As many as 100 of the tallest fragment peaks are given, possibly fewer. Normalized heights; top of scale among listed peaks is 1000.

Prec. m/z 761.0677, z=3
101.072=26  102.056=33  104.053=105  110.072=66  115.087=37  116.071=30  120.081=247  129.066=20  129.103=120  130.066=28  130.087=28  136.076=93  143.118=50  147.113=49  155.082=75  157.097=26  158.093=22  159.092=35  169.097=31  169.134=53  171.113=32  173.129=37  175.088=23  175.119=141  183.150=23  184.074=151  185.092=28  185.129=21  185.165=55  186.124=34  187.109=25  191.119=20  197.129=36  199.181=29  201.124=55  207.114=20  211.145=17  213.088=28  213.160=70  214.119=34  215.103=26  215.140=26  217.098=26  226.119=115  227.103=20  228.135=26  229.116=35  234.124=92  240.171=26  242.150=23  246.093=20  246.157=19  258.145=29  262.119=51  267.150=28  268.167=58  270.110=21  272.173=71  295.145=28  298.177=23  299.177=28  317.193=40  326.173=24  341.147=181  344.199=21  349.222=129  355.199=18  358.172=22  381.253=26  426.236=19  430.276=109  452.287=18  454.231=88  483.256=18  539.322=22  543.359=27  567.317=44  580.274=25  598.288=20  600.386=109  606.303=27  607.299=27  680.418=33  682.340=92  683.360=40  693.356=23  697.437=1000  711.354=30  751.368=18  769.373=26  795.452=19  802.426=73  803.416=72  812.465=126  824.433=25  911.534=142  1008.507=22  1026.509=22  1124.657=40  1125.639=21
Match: SGLPQDLLDSMGGVVDPGILAAR
Match probability: 0.99
Mods: none
Elemental formula: C98H165N27O33S
Calculated mass: 2280.1784 Da
Share of listed intensity explained: 50%
Protein: Large ribosomal subunit protein uL2m (rml2, Q7SCX7)
Location: 185-207
Neutral mass: 2280.181 Da
Residues whose order the peaks leave open: S1-L3, L7-S10, G12-V14
What each peak is: 101.072 = Q immonium, 104.053 = M immonium, 158.093 = y1-17, 175.119 = y1, 214.119 = internal-GGV, 246.093 = internal-MGG, 246.157 = y2, 258.145 = b3, 268.167 = internal-GLP, 270.110 = internal-DPG, 317.193 = y3, 341.147 = internal-PQD, 349.222 = y7^2, 355.199 = b4, 381.253 = internal-PGIL, 430.276 = y4, 452.287 = internal-PGILA, 454.231 = internal-LPQD, 483.256 = b5, 543.359 = y5, 567.317 = internal-PQDLL, 580.274 = b6-18, 598.288 = b6, 600.386 = y6, 680.418 = y7-17, 682.340 = internal-PQDLLD, 693.356 = b7-18, 697.437 = y7, 812.465 = y8, 911.534 = y9, 1008.507 = b10-18, 1026.509 = b10, 1124.657 = y12

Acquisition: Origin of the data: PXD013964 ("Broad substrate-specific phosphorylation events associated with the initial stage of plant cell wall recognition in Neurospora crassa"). The analysed material came from Neurospora crassa. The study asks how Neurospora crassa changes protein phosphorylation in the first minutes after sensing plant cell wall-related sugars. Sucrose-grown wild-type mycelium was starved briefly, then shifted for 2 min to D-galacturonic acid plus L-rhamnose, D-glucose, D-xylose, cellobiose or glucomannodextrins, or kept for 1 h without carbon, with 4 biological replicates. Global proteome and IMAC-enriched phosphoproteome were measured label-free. Conditions of this sample: strain: FGSC 2489; genotype: wild type; medium: Vogel's salts, pre-grown on 2% sucrose; treatment: D-galacturonic acid + L-rhamnose; dose: 1 mM each; time: 2 minute. Cleaved with trypsin. The experiment used Q Exactive as its mass spectrometer.